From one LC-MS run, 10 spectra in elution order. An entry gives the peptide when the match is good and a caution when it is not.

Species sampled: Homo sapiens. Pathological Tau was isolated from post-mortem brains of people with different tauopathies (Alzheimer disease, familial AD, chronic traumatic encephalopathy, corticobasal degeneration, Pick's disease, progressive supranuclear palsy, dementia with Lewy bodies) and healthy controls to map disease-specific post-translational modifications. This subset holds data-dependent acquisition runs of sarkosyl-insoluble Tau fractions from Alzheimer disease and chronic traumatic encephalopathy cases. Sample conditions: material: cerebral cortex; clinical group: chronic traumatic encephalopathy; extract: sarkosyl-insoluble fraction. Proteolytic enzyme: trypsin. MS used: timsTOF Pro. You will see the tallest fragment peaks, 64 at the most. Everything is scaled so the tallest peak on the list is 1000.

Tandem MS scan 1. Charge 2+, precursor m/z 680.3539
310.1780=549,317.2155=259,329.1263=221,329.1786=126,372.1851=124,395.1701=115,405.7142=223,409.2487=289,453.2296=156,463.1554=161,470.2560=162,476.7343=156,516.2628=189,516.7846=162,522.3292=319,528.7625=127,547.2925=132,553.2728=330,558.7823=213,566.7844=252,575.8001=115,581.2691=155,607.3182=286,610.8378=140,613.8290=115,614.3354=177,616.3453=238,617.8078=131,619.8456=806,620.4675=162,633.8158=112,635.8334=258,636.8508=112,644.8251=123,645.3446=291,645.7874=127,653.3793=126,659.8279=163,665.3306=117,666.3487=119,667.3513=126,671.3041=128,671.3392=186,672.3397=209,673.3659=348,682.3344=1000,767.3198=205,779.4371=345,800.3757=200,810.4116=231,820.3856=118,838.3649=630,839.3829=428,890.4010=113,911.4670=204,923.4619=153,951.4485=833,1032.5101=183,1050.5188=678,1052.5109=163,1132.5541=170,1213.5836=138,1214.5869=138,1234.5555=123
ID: [Formyl]-AKTDHGAEIVYK
Assignment confidence: 0.70
Other contenders: AK[Formyl]TDHGAEIVYK [0.15]; something unlisted [0.15]
Peak identities (first sequence):
310.1780,y2
329.1786,b3
395.1701,internal-HGAE
409.2487,y3
516.2628,y9(2+)
522.3292,y4
553.2728,a5
566.7844,y10(2+)
581.2691,b5
671.3392,p-18(2+)
779.4371,y7
838.3649,b8
923.4619,a9
951.4485,b9
1032.5101,b10-18
1050.5188,b10
1132.5541,y10
1213.5836,b11
1214.5869,b11 isotope

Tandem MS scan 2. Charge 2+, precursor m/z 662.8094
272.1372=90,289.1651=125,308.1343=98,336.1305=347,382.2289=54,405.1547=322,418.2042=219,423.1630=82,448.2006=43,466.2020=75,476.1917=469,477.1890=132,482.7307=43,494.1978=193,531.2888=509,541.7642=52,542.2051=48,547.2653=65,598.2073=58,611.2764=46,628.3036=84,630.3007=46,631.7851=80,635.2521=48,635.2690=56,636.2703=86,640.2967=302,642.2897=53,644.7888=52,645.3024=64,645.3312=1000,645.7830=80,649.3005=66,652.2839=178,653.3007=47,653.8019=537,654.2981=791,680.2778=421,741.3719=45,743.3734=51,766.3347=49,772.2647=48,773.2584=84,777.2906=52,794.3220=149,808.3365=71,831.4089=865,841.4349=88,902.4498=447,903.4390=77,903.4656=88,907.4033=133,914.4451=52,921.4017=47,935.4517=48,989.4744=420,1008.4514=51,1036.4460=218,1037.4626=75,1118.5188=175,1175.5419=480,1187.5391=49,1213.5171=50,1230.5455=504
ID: HGEST[Dehydrated]WNLENR
Assignment confidence: 0.75
Other contenders: HGES[Dehydrated]TWNLENR [0.05]; HGE[Dehydrated]STWNLENR [0.05]
Peak identities (first sequence):
272.1372,y2-17
289.1651,y2
418.2042,y3
466.2020,a5
476.1917,b5-18
494.1978,b5
531.2888,y4
628.3036,y5-17
645.3312,y5
652.2839,a6
653.8019,p-18(2+)
654.2981,p-18(2+) isotope
680.2778,b6
777.2906,b7-17
794.3220,b7
831.4089,y6
907.4033,b8
914.4451,y7
1008.4514,a9
1036.4460,b9
1187.5391,y10

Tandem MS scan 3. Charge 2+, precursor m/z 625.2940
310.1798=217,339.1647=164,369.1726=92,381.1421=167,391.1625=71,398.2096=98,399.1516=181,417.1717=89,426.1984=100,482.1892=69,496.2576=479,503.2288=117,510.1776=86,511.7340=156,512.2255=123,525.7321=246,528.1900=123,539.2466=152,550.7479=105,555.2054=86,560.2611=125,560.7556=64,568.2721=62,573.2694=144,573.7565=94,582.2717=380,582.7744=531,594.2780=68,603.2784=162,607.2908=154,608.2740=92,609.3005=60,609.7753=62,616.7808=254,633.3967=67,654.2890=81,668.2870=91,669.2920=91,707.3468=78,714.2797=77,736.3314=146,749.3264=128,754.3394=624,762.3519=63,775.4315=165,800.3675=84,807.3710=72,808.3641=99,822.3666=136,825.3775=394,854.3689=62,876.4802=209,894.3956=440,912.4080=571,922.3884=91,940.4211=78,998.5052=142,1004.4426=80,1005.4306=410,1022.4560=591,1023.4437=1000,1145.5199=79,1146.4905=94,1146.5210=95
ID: NLQS[Dehydrated]AEEWYK
Assignment confidence: 0.80
Other contenders: NLQSAEE[Dehydrated]WYK [0.05]; something unlisted [0.15]
Peak identities (first sequence):
310.1798,y2
339.1647,b3-17
399.1516,internal-S[Dehydrated]AEE
496.2576,b5
503.2288,y8-17(2+)
511.7340,y8(2+)
568.2721,y9(2+)
607.2908,b6-18
608.2740,b6-17
616.7808,p-17(2+)
736.3314,b7-18
754.3394,b7
807.3710,y6-18
808.3641,y6-17
825.3775,y6
894.3956,y7
922.3884,b8-18
940.4211,b8
1004.4426,y8-18
1005.4306,y8-17
1022.4560,y8

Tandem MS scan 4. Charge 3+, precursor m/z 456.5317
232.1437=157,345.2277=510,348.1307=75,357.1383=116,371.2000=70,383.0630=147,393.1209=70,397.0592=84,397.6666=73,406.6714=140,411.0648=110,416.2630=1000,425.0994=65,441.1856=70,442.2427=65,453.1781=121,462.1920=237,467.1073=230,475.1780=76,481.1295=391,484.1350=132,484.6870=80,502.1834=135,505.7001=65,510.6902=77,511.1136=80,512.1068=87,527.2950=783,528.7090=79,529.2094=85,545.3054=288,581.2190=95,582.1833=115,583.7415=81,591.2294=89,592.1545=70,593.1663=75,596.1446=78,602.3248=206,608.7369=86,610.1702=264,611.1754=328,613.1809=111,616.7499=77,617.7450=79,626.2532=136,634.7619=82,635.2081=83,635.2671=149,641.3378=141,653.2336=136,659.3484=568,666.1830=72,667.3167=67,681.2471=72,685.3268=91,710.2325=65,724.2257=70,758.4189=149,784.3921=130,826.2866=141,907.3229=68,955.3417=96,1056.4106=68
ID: VNVDEVGGEALGR with an iron(III) ion in place of three protons (+52.911 Da); the site is not settled
Assignment confidence: 0.90
Peak identities:
232.1437,y2
345.2277,y3
371.2000,y8-17(2+)
397.0592,internal-VD[Cation:Fe]E
416.2630,y4
481.1295,b4
527.2950,y5-18
545.3054,y5
592.1545,b5-18
602.3248,y6
610.1702,b5
626.2532,y12-17(2+)
634.7619,y12(2+)
641.3378,y7-18
659.3484,y7
758.4189,y8

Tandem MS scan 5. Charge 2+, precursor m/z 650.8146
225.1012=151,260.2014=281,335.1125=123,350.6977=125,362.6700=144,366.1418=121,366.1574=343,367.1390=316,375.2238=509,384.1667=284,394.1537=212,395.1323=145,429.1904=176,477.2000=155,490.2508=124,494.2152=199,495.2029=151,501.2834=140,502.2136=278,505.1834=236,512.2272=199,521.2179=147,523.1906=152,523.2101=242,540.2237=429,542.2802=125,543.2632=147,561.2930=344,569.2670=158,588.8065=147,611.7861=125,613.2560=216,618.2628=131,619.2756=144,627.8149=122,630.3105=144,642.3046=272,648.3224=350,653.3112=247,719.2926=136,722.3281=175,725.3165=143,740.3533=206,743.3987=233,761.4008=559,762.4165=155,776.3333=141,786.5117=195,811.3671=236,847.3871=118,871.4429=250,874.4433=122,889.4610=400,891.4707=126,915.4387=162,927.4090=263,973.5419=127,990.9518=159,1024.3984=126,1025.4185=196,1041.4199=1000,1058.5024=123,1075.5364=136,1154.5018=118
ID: N[Ammonia-loss]QWQLSADDLK
Assignment confidence: 0.45
Other contenders: NQ[Ammonia-loss]WQLSADDLK [0.25]; something unlisted [0.30]
Peak identities (first sequence):
260.2014,y2
375.2238,y3
384.1667,a3
394.1537,b3-18
395.1323,b3-17
490.2508,y4
512.2272,a4
523.1906,b4-17
540.2237,b4
561.2930,y5
630.3105,y6-18
642.3046,p-17(2+)
648.3224,y6
653.3112,b5
722.3281,b6-18
743.3987,y7-18
761.4008,y7
811.3671,b7
871.4429,y8-18
889.4610,y8
1024.3984,b9-17
1041.4199,b9
1058.5024,y9-17
1075.5364,y9
1154.5018,b10

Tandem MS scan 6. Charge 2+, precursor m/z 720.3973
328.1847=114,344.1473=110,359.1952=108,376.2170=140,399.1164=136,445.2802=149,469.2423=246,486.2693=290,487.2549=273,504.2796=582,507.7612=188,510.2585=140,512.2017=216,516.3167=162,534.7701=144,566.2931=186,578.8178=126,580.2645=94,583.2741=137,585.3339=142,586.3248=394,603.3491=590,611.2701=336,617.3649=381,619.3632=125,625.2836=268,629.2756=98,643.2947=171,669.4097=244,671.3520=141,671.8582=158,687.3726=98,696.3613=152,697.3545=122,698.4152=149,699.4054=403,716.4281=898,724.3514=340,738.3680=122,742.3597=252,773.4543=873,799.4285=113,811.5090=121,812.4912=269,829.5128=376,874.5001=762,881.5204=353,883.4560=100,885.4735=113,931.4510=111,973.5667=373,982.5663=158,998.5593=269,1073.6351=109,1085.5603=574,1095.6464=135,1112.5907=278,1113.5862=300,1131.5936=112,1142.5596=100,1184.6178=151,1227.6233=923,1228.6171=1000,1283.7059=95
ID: VLDD[Dehydrated]GELLVQQTK
Assignment confidence: 0.50
Other contenders: VLDDGE[Dehydrated]LLVQQTK [0.35]; something unlisted [0.15]
Peak identities (first sequence):
328.1847,b3
359.1952,y3-17
376.2170,y3
399.1164,internal-DD[Dehydrated]GE
486.2693,y4-18
487.2549,y4-17
504.2796,y4
583.2741,a6
585.3339,y5-18
586.3248,y5-17
603.3491,y5
611.2701,b6
698.4152,y6-18
699.4054,y6-17
716.4281,y6
724.3514,b7
811.5090,y7-18
812.4912,y7-17
829.5128,y7
998.5593,y9-17
1112.5907,y10
1113.5862,y10 isotope
1227.6233,y11
1228.6171,y11 isotope

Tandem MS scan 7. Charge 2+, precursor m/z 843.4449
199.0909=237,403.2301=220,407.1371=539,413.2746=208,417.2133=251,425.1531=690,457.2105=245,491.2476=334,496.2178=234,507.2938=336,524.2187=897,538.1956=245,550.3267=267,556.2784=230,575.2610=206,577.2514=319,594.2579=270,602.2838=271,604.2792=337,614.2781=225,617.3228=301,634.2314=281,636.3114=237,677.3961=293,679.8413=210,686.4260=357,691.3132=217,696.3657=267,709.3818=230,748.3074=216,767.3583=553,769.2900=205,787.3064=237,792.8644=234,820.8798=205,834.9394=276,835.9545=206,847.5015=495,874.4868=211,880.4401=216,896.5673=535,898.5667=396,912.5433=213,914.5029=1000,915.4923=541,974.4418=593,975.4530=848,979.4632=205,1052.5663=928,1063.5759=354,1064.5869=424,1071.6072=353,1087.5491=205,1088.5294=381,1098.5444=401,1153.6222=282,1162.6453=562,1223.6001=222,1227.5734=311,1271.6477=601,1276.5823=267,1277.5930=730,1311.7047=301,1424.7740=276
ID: C[Propionamide]SYVVTN[Deamidated]GLGINVFK
Assignment confidence: 0.75
Other contenders: something unlisted [0.25]
Peak identities:
407.1371,b3-18
496.2178,a4
507.2938,y4
524.2187,b4
677.3961,y6
847.5015,y8
1063.5759,y10
1064.5869,y10 isotope
1162.6453,y11
1276.5823,b12-17
1424.7740,y13

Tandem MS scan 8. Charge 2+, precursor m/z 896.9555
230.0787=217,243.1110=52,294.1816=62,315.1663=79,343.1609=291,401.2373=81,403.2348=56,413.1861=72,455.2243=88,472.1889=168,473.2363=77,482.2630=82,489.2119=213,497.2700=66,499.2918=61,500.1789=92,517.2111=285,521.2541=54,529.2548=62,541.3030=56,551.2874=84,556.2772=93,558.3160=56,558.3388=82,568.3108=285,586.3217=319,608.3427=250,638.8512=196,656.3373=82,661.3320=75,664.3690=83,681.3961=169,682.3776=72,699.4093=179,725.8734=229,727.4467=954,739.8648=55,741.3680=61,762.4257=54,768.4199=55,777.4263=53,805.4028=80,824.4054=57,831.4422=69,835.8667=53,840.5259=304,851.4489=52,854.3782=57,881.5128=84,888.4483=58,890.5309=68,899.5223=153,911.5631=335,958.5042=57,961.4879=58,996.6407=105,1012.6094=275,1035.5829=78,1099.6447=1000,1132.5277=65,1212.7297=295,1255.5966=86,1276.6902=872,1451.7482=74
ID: NN[Deamidated]LC[Propionamide]PSGSNIISNLFK
Assignment confidence: 0.55
Other contenders: N[Deamidated]NLC[Propionamide]PSGSNIISNLFK [0.25]; something unlisted [0.20]
Peak identities (first sequence):
230.0787,b2
294.1816,y2
315.1663,a3
343.1609,b3
489.2119,a4
500.1789,b4-17
517.2111,b4
556.2772,internal-PSGSNI
608.3427,y5
638.8512,y12(2+)
725.8734,y13(2+)
888.4483,p-17(2+)
1035.5829,y9
1276.6902,y12

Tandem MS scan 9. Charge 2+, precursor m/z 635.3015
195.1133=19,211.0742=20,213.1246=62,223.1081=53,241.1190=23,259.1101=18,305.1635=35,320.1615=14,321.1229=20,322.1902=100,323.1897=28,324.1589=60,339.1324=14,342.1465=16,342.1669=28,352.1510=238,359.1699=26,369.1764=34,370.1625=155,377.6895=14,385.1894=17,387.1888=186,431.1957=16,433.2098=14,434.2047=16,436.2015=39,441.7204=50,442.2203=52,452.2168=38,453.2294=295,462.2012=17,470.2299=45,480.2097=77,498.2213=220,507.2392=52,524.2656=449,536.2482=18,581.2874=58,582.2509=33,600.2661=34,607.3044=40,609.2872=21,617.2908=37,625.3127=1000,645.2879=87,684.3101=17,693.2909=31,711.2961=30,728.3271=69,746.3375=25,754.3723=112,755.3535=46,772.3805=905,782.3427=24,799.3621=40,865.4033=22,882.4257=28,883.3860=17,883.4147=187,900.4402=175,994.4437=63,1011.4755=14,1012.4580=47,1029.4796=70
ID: HMTQKEQEE[Dehydrated]K
Assignment confidence: 0.75
Other contenders: HMTQKEQE[Dehydrated]EK [0.10]; something unlisted [0.15]
Peak identities (first sequence):
241.1190,y2-17
369.1764,y3-18
370.1625,y3-17
377.6895,y6-18(2+)
387.1888,y3
433.2098,b7-18(2+)
441.7204,y7-18(2+)
442.2203,y7-18(2+) isotope
480.2097,b4-18
498.2213,b4
609.2872,b5-17
754.3723,y6-18
755.3535,b6
772.3805,y6
865.4033,b7-18
882.4257,y7-18
883.4147,b7
900.4402,y7
994.4437,b8-18
1012.4580,b8

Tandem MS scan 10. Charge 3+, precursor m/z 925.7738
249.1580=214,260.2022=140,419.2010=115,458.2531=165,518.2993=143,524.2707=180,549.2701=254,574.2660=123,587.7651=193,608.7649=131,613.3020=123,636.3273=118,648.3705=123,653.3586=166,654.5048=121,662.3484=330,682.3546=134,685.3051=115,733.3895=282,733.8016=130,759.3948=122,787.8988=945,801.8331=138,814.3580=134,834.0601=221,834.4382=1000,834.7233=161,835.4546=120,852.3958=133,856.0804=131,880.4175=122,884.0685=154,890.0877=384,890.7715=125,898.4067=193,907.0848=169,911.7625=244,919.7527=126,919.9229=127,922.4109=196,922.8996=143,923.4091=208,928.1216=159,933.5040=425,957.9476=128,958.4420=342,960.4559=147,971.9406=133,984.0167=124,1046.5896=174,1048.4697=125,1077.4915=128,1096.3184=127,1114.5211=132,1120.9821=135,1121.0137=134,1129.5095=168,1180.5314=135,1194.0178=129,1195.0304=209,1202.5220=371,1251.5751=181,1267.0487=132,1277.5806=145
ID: YLLQYQEPIPC[Propionamide]EQLVTALC[Propionamide]DIK with an iron(III) ion in place of three protons (+52.911 Da); the site is not settled
Assignment confidence: 0.40
Other contenders: something unlisted [0.60]
Peak identities:
249.1580,a2
458.2531,y8-18(2+)
518.2993,b4
549.2701,y4
662.3484,y5
733.3895,y6
814.3580,y13(2+)
834.4382,y7
919.7527,p-18(3+)
933.5040,y8
1046.5896,y9
1120.9821,y18-17(2+)
1129.5095,y18(2+)